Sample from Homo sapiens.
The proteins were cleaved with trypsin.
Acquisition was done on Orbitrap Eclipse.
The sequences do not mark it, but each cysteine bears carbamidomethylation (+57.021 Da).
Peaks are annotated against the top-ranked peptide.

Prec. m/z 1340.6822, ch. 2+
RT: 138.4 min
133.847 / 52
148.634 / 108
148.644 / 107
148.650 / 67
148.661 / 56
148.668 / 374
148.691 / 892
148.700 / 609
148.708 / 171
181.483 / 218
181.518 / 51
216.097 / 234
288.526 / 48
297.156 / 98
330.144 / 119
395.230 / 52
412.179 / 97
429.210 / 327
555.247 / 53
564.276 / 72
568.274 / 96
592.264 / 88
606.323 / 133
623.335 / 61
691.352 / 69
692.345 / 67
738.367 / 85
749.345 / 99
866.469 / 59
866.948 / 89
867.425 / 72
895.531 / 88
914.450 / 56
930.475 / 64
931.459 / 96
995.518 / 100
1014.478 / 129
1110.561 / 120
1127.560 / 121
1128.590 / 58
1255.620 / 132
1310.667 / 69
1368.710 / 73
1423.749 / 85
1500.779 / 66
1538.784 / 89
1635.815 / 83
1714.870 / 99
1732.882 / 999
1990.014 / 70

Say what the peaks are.
606.323 y(5) | 866.469 y(7) | 995.518 y(8) | 1110.561 y(9) | 1310.667 y(11) | 1423.749 y(12) | 1538.784 y(13) | 1635.815 y(14) | 1732.882 y(15) | 866.948 y(15)²⁺ | 1990.014 y(18) | 216.097 b(2) | 330.144 b(3) | 429.210 b(4) | 592.264 b(5) | 691.352 b(6) | 1714.870 y(15)-H2O | 412.179 b(4)-NH3 | 930.475 b(9)-H2O | 931.459 b(9)-NH3 | 564.276 a(5) | 623.335 int. PPDITV

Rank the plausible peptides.
#1 NTNVYVSGLPPDITVDEFIQLMSK	0.99

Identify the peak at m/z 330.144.
Ion b(3) is the peak at m/z 330.144: the first 3 residues (NTN), charge 1+.